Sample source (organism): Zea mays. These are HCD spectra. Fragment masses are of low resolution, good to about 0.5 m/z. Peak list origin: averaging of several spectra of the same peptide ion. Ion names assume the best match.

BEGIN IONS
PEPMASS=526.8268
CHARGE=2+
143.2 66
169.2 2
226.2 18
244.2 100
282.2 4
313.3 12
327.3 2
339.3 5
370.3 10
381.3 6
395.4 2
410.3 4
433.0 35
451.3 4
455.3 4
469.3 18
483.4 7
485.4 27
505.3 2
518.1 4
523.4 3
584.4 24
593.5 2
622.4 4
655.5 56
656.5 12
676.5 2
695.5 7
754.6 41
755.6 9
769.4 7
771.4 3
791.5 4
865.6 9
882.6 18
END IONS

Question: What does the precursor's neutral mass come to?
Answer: Multiplying (m/z − 1.00728) by 2 gives a neutral mass of 1051.639 Da.

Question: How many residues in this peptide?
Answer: 11 residues in total.

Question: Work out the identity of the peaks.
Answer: 143.2 a2; 226.2 y2-H2O; 244.2 y2; 282.2 b3-NH3; 339.3 y3-H2O; 370.3 a4; 381.3 b4-NH3; 451.3 b5-H2O; 469.3 b5; 485.4 y5; 518.1 precursor-H2O++; 584.4 y6; 622.4 b7-NH3; 655.5 y7; 656.5 y7 isotope; 754.6 y8; 755.6 y8 isotope; 791.5 b9-H2O; 865.6 y9-NH3; 882.6 y9

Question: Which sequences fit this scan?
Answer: GLQVAVAGIPK
How sure: 99%

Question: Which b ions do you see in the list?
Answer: b5.